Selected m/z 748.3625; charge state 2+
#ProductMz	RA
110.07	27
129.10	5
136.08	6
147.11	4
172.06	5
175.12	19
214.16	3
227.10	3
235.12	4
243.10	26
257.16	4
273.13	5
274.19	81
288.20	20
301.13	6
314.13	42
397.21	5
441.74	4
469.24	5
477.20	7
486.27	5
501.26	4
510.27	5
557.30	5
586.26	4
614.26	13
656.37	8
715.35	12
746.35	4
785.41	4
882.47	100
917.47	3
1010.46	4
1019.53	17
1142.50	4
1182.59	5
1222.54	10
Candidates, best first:
1. [Acetyl]-EAAYHPEVAPDVR, almost certain
Monoisotopic mass: 1494.7103 Da; Matched intensity: 89%; Cleavages seen: 11 of 12; Taxon: Homo sapiens; Measured neutral mass: 1494.710 Da; Stretches of unproven order: P10-D11
Fragment annotation:
- imm H, 110.07
- imm Y, 136.08
- b1, 172.06
- y1, 175.12
- int PE, 227.10
- int HP, 235.12
- b2, 243.10
- y2-NH3, 257.16
- int YH-CO, 273.13
- y2, 274.19
- int YH, 301.13
- b3, 314.13
- int PEVA, 397.21
- y8 2+, 441.74
- y4-NH3, 469.24
- b4, 477.20
- y4, 486.27
- y9-H2O 2+, 501.26
- y9 2+, 510.27
- y5, 557.30
- a5, 586.26
- b5, 614.26
- y6, 656.37
- y7, 785.41
- y8, 882.47
- b9, 1010.46
- y9, 1019.53
- y10, 1182.59
- b11, 1222.54

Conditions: Species: Homo sapiens. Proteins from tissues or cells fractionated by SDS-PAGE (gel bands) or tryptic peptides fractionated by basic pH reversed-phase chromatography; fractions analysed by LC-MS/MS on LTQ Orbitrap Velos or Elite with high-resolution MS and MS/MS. The sample: clinical group: histologically normal; time: adult; material: platelets; extract: SDS-PAGE gel protein fractionation; method: gel fractionation, LTQ Orbitrap Elite; fraction: 04. The proteins underwent trypsin digestion. The data were collected using HCD fragmentation.